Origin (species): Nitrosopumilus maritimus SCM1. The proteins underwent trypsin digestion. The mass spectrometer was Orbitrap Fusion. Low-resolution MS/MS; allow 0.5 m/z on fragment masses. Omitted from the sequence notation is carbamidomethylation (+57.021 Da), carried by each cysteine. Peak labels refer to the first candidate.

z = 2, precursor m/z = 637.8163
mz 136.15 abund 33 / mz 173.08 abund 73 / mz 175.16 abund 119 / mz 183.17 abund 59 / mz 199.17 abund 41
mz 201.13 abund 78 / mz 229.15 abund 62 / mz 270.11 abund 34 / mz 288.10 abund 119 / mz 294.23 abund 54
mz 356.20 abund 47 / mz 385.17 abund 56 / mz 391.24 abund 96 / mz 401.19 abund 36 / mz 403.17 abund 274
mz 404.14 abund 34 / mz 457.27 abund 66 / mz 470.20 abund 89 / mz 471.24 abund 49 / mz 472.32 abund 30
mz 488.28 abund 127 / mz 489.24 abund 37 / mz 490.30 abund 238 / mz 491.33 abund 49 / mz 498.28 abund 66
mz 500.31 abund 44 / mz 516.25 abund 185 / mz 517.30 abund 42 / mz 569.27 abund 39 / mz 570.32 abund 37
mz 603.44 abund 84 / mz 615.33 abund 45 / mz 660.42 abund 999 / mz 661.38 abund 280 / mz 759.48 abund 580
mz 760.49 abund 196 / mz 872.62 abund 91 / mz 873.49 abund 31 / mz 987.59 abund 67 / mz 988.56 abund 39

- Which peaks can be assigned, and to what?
  173.08 b2; 175.16 y1; 270.11 b3-H2O; 288.10 b3; 385.17 b4-H2O; 391.24 y3; 403.17 b4; 404.14 b4 13C; 488.28 a5; 490.30 y4; 491.33 y4 13C; 498.28 b5-H2O; 516.25 b5; 517.30 b5 13C; 603.44 y5; 615.33 b6; 660.42 y6; 661.38 y6 13C; 759.48 y7; 760.49 y7 13C; 872.62 y8; 873.49 y8 13C; 987.59 y9; 988.56 y9 13C

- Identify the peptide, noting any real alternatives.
  1. DGDDLVGIVTDR, probability 99%

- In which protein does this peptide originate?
  Signal-transduction protein with CBS domains (Nmar_0568, A9A251), residues 50 to 61.

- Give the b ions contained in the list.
  b2, b3, b4, b5 and b6.

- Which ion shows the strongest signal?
  The annotation at m/z 660.42 is y6, which stands for the last 6 residues (GIVTDR), charge 1+.